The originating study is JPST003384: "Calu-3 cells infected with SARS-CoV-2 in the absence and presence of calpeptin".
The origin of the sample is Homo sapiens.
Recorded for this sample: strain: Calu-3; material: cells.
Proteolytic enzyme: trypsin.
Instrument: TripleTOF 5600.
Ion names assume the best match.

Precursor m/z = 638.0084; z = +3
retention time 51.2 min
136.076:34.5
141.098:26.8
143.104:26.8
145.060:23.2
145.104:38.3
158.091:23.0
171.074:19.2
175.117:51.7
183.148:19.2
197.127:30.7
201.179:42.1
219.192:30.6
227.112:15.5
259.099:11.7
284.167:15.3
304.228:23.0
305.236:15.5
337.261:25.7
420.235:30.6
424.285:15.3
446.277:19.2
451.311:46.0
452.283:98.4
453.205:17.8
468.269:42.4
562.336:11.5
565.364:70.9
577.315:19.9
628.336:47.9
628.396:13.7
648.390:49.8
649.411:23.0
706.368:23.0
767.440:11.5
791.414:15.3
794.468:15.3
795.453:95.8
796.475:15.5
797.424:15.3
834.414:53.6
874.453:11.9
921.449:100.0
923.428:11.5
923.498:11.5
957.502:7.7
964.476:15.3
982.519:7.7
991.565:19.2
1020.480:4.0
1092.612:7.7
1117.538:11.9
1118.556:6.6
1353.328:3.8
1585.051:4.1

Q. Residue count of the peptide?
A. 15 residues in total.

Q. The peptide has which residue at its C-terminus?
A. Arginine (R)

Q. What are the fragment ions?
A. 175.117: y1, 446.277: y4, 577.315: y5, 706.368: y6, 834.414: y8, 921.449: y9, 452.283: b1, 565.364: b2, 795.453: b4, 991.565: b6, 158.091: y1-NH3, 648.390: b3-H2O, 424.285: a1, 145.060: int SG, 197.127: int PV

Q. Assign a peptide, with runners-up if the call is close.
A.
- [iTRAQ8plex]-FITEPVSGAEMGTLR (almost certain, 99%)

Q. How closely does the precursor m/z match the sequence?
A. The m/z calculates to 638.0099, so the error is -2.3 ppm.

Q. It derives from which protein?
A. Cingulin (CGN, Q9P2M7), residues 22 to 36.

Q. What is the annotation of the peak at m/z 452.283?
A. The peak at m/z 452.283 belongs to b1, i.e. the first residue (F), charge 1+.

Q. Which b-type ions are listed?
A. b1, b2, b4 and b6.